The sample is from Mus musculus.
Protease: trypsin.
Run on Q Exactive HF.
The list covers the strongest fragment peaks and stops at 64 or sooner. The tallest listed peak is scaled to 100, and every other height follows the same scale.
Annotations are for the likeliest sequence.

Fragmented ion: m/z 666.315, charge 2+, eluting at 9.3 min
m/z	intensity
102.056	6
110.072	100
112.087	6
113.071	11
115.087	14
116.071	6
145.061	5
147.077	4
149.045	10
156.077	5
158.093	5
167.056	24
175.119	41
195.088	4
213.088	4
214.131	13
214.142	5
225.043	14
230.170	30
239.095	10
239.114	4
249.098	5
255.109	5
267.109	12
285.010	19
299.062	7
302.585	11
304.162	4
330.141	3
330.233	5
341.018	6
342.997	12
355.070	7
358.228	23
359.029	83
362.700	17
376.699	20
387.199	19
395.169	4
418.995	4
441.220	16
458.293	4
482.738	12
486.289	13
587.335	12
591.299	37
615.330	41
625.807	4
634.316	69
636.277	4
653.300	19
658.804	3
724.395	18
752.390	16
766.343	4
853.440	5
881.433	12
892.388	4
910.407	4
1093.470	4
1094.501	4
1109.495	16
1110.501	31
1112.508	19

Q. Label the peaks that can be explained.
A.
immonium H: 110.072
p-CH4SO²⁺: 634.316
y1: 175.119
b3: 615.330
tag ion: 230.170
b1: 358.228
b4²⁺: 376.699
y3-CH4SO: 387.199
y5-CH4SO: 653.300
a4: 724.395
b4: 752.390
b5²⁺: 441.220
b2: 486.289
a3: 587.335
b5: 881.433
immonium R-NH3: 112.087
immonium E: 102.056
a1: 330.233
y1-NH3: 158.093
a5: 853.440
a2: 458.293
y7-CH4SO: 910.407
y2: 304.162
internal QEH: 395.169

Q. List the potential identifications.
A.
#1 (+229.16)-QQEHEM(+15.99)ER (prob. 99%)

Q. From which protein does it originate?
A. Large ribosomal subunit protein mL40 (Mrpl40, Q9Z2Q5), residues 126 to 133.